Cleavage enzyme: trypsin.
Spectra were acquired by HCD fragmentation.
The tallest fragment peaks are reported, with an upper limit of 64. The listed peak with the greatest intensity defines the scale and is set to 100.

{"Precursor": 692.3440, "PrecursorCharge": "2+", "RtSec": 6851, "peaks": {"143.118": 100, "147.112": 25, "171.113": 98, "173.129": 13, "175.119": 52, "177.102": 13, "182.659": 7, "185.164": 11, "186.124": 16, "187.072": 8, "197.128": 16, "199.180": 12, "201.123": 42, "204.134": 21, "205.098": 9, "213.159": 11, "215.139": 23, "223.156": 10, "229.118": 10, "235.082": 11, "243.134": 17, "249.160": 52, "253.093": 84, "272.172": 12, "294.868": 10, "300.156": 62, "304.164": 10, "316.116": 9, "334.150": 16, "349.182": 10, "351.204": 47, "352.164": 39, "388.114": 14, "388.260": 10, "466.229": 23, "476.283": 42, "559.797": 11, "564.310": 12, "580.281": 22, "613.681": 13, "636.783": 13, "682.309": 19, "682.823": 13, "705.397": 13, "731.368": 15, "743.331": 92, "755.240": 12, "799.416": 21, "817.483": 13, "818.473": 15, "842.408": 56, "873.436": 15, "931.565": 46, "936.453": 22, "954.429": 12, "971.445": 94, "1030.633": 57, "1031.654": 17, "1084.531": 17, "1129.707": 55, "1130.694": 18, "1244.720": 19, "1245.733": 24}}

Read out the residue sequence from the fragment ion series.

Taking the precursor at m/z 692.3440 with its charge of 2+, we get a neutral mass of 1382.673 Da.

y series, read from the C-terminus, beginning at water plus a proton (19.018):
y1 147.112: +128.094 = K
y3 351.204: +204.092 = a gap that fits F + G (order open)
y4 466.229: +115.025 = D
y5 580.281: +114.052 = N
y6 743.331: +163.050 = Y
y7 842.408: +99.077 = V
y8 971.445: +129.037 = E
y9 1084.531: +113.086 = L/I
Delta mass, final y ion to intact peptide (MH+): 299.15 = a gap that fits L/I + W (order open)

Reading from the N-terminal end, the b series starts at a proton (1.007):
b2 171.113: +170.106 = a gap that fits A + V, or G + L/I (order open)
b3 300.156: +129.043 = E

Putting the steps together: [170.106 Da]ELEVYND[204.092 Da]K. This is not a full sequence. I and L are not distinguished.

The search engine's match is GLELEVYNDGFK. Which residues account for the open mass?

GL weighs 170.106, for the gap of 170.106.
GF weighs 204.090, for the gap of 204.092.
Calculated mass 1382.672 Da; observed 1382.673 Da.

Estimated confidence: 98%
Fragment assignments: a2 143.118, b2 171.113, y8 971.445, y6 743.331, b3 300.156, y7 842.408, y3 351.204, y1 147.112, y4 466.229, y5 580.281, y9 1084.531, y8-17 954.429